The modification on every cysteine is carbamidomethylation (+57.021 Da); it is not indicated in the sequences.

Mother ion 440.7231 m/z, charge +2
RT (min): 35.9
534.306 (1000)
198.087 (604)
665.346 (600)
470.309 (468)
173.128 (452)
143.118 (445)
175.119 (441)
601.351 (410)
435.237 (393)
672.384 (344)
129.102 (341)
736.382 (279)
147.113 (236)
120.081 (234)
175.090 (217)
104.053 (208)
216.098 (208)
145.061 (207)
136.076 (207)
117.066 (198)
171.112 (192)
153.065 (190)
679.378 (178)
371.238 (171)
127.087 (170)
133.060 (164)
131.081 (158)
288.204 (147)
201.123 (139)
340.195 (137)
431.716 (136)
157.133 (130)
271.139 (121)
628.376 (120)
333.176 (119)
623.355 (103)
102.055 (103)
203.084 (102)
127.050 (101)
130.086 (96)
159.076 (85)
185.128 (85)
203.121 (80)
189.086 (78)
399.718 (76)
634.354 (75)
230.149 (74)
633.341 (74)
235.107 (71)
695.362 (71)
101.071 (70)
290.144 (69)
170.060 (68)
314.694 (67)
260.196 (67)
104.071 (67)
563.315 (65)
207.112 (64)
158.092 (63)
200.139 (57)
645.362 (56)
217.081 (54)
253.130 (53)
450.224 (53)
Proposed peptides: {"GSAMVM[+15.9949]IR": "secure"}
PTMs: oxidation on M6
Elemental formula: C35H65N11O11S2
Calculated mass: 879.4306 Da
Mass error: +1.1 ppm
Bonds covered: 6 of 7
Peak labels:
534.306 (1000) (y4)
198.087 (604) (b3-H2O)
665.346 (600) (y5)
470.309 (468) (y4-CH4SO)
173.128 (452) (?)
143.118 (445) (?)
175.119 (441) (y1)
601.351 (410) (y5-CH4SO)
435.237 (393) (y3)
672.384 (344) (y6-CH4SO)
129.102 (341) (?)
736.382 (279) (y6)
147.113 (236) (?)
120.081 (234) (?)
175.090 (217) (?)
104.053 (208) (Imm-M)
216.098 (208) (b3)
145.061 (207) (b2)
136.076 (207) (?)
117.066 (198) (a2)
171.112 (192) (?)
153.065 (190) (?)
679.378 (178) (?)
371.238 (171) (y3-CH4SO)
127.087 (170) (?)
133.060 (164) (?)
131.081 (158) (?)
288.204 (147) (y2)
201.123 (139) (?)
340.195 (137) (?)
431.716 (136) (parent-H2O²⁺)
157.133 (130) (?)
271.139 (121) (?)
628.376 (120) (?)
333.176 (119) (y5²⁺)
623.355 (103) (?)
102.055 (103) (?)
203.084 (102) (?)
127.050 (101) (b2-H2O)
130.086 (96) (?)
159.076 (85) (?)
185.128 (85) (?)
203.121 (80) (?)
189.086 (78) (?)
399.718 (76) (?)
634.354 (75) (?)
230.149 (74) (?)
633.341 (74) (?)
235.107 (71) (?)
695.362 (71) (?)
101.071 (70) (?)
290.144 (69) (?)
170.060 (68) (?)
314.694 (67) (?)
260.196 (67) (?)
104.071 (67) (?)
563.315 (65) (?)
207.112 (64) (?)
158.092 (63) (y1-NH3)
200.139 (57) (?)
645.362 (56) (?)
217.081 (54) (?)
253.130 (53) (?)
450.224 (53) (?)

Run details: Species: Marchantia polymorpha. Experimental condition: run type: fraction series; material: thallus with rhizoids; pooled conditions: Tak-1, Tak-2, Mpfer-1, Mpmri-1; extract: strong cation exchange fractionation; fraction: SCX fraction 6. Peptides were produced with trypsin as the protease. Instrument used: Q Exactive Plus. Fragmentation used: HCD.